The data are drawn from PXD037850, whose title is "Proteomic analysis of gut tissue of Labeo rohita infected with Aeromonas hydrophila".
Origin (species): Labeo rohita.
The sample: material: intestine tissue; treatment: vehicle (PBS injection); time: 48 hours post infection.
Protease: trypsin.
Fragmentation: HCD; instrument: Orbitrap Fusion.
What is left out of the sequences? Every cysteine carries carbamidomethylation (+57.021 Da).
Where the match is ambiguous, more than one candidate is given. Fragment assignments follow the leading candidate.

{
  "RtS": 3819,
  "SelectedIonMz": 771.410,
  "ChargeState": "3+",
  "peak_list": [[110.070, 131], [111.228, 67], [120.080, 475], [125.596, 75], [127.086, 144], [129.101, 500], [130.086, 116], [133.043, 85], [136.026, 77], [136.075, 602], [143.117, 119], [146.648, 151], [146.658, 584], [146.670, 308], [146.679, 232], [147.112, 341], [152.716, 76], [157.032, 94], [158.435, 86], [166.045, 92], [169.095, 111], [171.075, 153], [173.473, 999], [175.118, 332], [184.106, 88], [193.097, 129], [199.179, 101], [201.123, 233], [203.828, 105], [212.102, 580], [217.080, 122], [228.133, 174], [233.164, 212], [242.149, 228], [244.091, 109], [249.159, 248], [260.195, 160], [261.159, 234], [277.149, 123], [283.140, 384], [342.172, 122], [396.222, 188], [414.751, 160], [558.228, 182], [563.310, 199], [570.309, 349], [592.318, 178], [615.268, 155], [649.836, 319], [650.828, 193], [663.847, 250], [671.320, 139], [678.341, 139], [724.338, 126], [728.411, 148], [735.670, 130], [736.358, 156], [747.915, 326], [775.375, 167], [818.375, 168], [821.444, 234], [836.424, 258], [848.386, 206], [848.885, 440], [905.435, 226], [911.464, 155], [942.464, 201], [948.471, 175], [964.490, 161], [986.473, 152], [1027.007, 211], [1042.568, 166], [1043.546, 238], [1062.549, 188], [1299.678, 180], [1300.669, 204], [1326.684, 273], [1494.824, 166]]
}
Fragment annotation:
147.112 → y1
260.195 → y2
414.751 → y7(2+)
1494.824 → y13
747.915 → y13(2+)
821.444 → y14(2+)
277.149 → b2
671.320 → b5
818.375 → b6
1027.007 → b17(2+)
129.101 → y1-H2O
130.086 → y1-NH3
570.309 → y10-NH3(2+)
249.159 → a2
110.070 → immonium H
120.080 → immonium F
136.075 → immonium Y
Best candidate: YLEQHFPQLNVDSRPEVLK (fairly confident, 90%)
PTMs: none
Chemical formula: C105H162N28O31
Calculated mass: 2311.1961 Da
Matched intensity: 26%
Bonds covered: 6 of 18
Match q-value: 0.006
Order not fixed by the main ion series: Y1-L2, E3-H5, P7-D12, S13-V17